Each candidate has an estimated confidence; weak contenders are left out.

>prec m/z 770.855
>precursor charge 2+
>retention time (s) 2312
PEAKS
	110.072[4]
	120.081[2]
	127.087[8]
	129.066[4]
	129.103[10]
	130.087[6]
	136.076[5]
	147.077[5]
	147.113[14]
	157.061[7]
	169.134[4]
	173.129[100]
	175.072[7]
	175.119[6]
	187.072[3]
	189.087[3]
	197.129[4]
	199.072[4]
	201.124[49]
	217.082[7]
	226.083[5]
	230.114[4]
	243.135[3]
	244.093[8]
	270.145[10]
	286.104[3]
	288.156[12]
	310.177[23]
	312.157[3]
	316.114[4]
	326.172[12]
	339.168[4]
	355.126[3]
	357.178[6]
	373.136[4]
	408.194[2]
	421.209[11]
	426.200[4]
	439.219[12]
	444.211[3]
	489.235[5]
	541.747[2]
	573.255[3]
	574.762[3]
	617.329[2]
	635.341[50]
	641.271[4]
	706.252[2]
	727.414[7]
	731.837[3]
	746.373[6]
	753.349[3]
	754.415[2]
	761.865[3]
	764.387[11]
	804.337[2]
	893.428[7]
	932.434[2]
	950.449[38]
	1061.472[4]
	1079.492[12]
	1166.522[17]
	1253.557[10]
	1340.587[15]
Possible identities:
1. SLSSSEGEEPVEYK 99%
Mods: none; Elemental formula: C65H101N15O28; Monoisotopic mass: 1539.6940 Da; Share of listed intensity explained: 84%; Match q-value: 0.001; Precursor neutral mass: 1539.695 Da; Order taken from the database: S1-L2, P10-V11
Peak identities: 129.103 = y1-H2O | 130.087 = y1-NH3 | 136.076 = immonium Y | 147.077 = internal SS-CO | 147.113 = y1 | 157.061 = internal SS-H2O | 169.134 = internal PV-CO | 173.129 = a2 | 175.072 = internal SS | 187.072 = internal EG | 189.087 = internal SE-CO | 197.129 = internal PV | 199.072 = internal SE-H2O | 201.124 = b2 | 217.082 = internal SE | 270.145 = b3-H2O | 288.156 = b3 | 310.177 = y2 | 316.114 = internal EGE | 326.172 = internal EPV | 357.178 = b4-H2O | 421.209 = y3-H2O | 439.219 = y3 | 444.211 = b5-H2O | 489.235 = internal PVEY | 573.255 = b6-H2O | 574.762 = y10-H2O^2 | 617.329 = y5-H2O | 635.341 = y5 | 746.373 = y6-H2O | 764.387 = y6 | 893.428 = y7 | 932.434 = y8-H2O | 950.449 = y8 | 1061.472 = y9-H2O | 1079.492 = y9 | 1166.522 = y10 | 1253.557 = y11 | 1340.587 = y12

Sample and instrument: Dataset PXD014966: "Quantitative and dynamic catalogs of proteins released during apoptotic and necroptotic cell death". The sample comes from Homo sapiens. Recorded for this sample: time: 7 h; method: label-free. Proteins were cut into peptides with trypsin. The experiment used HCD for fragmentation.